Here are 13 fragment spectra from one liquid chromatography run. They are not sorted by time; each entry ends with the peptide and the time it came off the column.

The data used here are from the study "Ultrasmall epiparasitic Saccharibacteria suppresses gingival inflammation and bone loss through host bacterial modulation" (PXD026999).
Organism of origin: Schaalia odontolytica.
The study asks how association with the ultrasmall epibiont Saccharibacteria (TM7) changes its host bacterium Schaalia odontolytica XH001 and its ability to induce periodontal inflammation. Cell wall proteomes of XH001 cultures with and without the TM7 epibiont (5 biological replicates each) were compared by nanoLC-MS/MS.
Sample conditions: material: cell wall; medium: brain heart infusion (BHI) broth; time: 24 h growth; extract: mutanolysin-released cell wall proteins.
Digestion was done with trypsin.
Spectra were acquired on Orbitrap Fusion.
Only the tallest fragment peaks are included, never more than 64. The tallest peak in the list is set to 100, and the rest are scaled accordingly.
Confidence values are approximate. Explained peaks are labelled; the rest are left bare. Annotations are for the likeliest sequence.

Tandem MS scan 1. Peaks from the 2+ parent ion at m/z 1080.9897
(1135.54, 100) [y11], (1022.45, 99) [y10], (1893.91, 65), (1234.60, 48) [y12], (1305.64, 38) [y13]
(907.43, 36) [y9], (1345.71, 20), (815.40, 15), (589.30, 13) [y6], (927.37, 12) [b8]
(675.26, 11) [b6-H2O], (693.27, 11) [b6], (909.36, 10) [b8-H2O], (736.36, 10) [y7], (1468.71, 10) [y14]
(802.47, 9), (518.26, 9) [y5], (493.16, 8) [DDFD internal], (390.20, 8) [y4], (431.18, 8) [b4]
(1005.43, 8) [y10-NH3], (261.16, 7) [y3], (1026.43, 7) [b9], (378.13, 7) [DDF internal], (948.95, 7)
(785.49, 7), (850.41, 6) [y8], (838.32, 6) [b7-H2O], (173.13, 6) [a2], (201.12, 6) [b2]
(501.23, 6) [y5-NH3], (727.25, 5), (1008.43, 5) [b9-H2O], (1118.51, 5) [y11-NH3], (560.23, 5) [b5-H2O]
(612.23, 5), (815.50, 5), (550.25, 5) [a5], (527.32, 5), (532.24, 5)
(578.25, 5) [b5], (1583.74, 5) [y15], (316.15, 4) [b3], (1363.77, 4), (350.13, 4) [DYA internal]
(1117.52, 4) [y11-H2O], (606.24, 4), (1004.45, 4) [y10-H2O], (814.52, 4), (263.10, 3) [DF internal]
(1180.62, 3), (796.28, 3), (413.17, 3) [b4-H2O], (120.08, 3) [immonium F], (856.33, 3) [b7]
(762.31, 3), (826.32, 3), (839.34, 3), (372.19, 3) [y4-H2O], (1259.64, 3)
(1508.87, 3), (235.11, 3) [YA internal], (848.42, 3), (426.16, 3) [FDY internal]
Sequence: SLDDFDYAVIN(deam)GNFAQEGGK
Reliability: near certain
RT (min): 157.1

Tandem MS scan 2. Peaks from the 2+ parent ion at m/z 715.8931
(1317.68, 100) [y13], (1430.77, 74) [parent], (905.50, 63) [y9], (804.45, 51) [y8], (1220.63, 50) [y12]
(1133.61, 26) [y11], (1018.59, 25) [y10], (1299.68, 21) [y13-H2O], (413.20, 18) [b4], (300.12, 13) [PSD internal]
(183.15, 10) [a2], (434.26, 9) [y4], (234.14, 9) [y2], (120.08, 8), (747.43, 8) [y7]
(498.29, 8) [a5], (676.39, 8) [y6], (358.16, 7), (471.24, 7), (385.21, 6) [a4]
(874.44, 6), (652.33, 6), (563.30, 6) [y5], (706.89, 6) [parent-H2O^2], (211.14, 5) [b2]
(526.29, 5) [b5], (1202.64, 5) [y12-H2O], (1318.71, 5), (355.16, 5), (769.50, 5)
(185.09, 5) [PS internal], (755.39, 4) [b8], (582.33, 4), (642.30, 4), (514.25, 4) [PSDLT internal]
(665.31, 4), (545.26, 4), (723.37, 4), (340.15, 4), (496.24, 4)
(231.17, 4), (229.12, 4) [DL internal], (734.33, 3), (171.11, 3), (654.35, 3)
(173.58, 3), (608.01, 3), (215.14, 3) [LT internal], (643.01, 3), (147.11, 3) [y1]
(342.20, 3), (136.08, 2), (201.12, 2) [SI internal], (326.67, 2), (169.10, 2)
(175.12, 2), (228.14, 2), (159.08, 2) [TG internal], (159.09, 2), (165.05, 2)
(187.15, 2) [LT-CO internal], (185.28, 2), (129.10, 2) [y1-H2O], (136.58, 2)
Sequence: LPSDLTGALESISK
Reliability: near certain
RT (min): 158.8

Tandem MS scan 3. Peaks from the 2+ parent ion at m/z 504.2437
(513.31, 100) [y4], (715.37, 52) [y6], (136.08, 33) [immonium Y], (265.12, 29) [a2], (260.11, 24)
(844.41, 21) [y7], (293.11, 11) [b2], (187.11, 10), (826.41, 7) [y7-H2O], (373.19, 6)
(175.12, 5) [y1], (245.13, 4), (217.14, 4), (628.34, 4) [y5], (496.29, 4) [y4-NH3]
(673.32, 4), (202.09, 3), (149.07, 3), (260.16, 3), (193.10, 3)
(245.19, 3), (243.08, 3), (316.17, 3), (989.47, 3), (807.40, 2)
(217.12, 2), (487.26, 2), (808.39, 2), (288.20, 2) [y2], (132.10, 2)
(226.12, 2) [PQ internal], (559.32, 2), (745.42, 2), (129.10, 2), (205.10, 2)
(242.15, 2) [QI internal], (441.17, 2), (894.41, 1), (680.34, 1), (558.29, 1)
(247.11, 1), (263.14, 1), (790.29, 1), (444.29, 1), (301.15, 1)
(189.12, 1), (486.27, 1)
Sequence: YESDPQIR
Reliability: near certain
RT (min): 135.7

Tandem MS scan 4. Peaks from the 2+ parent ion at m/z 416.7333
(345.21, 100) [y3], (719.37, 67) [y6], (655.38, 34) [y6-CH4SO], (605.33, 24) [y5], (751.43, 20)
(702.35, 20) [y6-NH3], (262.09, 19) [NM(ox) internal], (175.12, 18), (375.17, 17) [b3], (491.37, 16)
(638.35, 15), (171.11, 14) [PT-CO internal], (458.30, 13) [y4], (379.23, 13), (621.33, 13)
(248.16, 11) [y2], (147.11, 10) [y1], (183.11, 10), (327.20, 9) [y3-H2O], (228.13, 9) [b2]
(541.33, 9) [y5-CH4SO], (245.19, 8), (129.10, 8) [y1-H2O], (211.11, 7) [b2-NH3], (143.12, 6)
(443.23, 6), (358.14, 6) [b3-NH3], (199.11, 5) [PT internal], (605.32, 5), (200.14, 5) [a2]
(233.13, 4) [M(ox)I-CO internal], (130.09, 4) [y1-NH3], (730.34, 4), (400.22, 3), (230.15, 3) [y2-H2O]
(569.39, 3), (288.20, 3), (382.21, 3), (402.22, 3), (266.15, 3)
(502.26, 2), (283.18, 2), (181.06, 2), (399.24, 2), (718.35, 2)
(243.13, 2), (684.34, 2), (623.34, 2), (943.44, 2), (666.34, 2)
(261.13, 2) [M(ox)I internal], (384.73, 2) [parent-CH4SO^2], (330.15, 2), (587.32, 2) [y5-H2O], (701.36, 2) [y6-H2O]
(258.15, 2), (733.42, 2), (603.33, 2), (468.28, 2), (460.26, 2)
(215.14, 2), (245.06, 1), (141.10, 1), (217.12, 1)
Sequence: LNM(ox)IPTK
Reliability: near certain
RT (min): 132.9

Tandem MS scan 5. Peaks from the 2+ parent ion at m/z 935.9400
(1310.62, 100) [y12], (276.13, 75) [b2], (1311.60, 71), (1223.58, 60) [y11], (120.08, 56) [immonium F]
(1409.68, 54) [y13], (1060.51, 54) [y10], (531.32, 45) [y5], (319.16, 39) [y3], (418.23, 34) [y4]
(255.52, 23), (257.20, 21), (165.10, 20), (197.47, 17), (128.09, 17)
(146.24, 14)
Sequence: FQGEVSYDDEGIIVDGK
Reliability: near certain
RT (min): 184.3

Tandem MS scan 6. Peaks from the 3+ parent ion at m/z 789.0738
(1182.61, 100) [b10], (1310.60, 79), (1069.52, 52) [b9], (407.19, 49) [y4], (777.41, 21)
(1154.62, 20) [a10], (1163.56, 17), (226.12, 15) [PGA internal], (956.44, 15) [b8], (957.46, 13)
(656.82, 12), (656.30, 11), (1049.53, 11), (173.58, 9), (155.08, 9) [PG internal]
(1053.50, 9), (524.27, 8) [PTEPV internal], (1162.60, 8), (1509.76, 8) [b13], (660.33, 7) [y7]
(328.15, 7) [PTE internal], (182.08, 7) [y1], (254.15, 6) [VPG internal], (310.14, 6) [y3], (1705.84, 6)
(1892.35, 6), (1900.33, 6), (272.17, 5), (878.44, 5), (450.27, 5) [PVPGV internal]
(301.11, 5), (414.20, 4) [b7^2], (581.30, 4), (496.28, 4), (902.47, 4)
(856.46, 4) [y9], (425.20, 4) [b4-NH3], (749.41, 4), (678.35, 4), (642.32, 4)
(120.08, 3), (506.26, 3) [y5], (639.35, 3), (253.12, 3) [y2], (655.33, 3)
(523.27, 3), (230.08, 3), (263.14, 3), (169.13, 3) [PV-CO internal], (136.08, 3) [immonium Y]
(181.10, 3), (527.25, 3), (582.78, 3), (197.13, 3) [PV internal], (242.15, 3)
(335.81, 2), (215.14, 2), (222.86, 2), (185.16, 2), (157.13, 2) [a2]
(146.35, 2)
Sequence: ALEQNRDEIIPTEPVPGVPGAY
Reliability: near certain
RT (min): 157.0

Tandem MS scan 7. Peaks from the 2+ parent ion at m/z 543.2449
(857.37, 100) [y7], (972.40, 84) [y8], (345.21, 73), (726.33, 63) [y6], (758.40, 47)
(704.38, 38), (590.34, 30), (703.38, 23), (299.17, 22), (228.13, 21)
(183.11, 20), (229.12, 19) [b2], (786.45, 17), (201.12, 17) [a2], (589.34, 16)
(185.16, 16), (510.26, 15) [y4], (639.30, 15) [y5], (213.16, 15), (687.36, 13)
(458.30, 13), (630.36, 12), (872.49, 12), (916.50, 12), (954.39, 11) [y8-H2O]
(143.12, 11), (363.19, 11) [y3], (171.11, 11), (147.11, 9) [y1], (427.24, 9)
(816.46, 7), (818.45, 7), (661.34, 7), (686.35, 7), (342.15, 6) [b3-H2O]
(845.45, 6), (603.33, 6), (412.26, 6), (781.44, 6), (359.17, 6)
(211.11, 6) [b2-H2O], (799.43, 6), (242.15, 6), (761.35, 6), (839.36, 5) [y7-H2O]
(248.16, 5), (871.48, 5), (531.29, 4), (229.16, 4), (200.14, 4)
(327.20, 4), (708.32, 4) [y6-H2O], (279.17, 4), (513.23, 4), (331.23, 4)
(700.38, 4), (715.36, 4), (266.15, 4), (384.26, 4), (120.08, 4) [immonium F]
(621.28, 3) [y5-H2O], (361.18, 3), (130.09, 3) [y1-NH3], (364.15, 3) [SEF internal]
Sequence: LDMSEFSEK
Reliability: near certain
RT (min): 150.3

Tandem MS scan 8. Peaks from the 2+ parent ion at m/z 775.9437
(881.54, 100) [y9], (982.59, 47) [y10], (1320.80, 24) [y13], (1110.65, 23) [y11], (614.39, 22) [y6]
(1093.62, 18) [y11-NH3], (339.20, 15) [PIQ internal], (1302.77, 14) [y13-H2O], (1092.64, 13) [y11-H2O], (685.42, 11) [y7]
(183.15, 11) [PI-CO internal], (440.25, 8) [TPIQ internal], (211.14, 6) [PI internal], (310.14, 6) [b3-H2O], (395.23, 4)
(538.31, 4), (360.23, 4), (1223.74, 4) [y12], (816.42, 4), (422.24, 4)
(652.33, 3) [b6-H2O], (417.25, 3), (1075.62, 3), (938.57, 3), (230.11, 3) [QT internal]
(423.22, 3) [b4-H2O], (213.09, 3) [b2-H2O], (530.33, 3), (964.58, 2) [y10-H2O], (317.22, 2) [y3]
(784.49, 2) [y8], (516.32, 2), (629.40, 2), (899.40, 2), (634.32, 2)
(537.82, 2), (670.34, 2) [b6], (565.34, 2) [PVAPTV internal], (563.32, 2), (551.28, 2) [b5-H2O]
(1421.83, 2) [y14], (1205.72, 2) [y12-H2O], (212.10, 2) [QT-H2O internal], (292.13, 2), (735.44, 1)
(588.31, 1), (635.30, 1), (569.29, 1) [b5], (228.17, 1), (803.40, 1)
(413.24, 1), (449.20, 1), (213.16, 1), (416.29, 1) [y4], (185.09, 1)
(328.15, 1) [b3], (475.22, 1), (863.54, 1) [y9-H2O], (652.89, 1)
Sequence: ETPIQTPVAPTVGLK
Reliability: near certain
RT (min): 150.5

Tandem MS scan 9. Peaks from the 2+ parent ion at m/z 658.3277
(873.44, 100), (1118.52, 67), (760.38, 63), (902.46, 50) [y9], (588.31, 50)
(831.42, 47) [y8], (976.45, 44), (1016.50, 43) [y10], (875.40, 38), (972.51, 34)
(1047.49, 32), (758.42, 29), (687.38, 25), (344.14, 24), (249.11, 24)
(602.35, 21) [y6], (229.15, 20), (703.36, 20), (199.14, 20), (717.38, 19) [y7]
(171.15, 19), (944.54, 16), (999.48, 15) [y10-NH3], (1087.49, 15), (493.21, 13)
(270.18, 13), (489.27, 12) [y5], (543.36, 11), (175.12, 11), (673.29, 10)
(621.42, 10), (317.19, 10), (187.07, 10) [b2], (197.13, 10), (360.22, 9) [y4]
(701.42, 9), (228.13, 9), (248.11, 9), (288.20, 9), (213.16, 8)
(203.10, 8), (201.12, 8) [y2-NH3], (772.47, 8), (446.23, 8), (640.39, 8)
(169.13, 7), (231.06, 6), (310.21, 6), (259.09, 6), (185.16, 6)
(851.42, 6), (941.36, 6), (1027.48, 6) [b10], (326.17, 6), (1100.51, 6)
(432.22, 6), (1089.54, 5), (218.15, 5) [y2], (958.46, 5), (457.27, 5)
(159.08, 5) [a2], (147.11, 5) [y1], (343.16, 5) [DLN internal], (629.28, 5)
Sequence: ADLNANDIEAAAK
Reliability: near certain
RT (min): 143.0

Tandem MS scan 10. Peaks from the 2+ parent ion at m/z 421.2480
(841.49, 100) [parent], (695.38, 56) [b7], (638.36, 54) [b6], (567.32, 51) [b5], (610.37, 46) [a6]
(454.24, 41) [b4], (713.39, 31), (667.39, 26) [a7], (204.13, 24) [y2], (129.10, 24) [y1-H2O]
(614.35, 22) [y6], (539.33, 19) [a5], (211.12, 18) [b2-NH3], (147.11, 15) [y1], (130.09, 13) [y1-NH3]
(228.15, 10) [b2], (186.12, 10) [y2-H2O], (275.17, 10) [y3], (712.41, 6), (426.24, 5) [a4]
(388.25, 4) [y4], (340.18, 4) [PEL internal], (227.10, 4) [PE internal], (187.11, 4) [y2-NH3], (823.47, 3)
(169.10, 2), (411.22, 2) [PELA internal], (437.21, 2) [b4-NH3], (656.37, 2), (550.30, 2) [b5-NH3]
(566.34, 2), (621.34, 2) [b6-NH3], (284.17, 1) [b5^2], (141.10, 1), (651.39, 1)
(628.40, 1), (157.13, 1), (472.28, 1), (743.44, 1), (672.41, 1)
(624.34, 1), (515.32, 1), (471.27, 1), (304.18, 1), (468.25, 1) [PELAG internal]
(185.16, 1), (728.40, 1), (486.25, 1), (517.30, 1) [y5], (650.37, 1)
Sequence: ARPELAGK
Reliability: near certain
RT (min): 155.4

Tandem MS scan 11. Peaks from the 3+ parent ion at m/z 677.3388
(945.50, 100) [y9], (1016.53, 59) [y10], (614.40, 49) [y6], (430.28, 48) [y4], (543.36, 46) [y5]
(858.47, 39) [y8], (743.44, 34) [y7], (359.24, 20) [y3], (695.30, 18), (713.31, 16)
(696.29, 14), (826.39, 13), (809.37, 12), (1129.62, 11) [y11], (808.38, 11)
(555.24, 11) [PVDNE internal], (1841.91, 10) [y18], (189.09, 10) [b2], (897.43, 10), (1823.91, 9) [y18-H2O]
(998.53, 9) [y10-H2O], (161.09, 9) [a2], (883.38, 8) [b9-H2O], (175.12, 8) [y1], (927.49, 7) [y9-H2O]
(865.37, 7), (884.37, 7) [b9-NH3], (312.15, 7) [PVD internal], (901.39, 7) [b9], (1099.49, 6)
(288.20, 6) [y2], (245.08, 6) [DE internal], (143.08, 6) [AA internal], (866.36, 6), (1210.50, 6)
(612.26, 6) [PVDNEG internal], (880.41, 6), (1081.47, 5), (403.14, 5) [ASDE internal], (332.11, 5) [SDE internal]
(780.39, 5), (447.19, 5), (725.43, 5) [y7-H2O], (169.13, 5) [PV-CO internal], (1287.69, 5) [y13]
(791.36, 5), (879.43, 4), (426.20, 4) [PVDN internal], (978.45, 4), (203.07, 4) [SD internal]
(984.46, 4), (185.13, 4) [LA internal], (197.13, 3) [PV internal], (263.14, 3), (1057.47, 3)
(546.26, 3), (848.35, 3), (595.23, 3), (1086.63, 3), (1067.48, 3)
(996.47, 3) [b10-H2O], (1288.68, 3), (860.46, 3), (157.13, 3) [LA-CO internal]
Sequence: STPVDNEGTLASDEALAALR
Reliability: near certain
RT (min): 155.5

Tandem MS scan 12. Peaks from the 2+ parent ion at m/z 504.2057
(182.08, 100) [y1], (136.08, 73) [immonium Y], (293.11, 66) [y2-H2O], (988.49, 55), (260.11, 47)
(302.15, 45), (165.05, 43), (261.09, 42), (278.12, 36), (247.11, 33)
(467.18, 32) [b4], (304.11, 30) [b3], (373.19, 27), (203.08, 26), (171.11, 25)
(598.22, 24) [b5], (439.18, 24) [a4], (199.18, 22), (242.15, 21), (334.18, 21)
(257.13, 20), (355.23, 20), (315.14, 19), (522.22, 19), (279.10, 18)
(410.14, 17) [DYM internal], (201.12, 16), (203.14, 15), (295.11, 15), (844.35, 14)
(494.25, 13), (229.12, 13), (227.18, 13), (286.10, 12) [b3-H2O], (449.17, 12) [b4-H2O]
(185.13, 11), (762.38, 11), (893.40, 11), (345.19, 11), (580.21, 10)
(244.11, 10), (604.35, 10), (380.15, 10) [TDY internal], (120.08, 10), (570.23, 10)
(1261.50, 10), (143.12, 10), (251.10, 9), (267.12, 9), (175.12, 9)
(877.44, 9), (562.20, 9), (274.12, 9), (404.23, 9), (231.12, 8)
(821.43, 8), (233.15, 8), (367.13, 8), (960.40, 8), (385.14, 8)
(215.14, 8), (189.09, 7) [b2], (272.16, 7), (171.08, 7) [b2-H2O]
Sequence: STDYMVEY
Reliability: near certain
RT (min): 116.1

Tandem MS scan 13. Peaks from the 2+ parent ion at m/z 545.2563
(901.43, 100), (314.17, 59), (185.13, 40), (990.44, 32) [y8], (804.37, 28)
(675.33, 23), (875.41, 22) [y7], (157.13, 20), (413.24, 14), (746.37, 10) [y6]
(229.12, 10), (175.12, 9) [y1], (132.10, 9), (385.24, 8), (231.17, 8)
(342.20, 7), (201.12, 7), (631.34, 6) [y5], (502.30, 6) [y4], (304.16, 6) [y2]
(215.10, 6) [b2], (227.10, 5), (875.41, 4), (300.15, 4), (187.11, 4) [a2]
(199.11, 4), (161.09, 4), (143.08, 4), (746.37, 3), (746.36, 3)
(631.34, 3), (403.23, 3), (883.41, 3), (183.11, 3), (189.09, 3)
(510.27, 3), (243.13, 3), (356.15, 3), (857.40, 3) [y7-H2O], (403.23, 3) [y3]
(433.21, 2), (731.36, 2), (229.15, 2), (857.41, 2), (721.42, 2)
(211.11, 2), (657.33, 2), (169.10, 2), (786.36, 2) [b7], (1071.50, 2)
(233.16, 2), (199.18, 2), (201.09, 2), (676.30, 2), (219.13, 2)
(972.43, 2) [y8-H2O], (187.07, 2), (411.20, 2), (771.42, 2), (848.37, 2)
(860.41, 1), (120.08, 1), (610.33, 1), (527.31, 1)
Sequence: VDEDEVVER
Reliability: near certain
RT (min): 130.8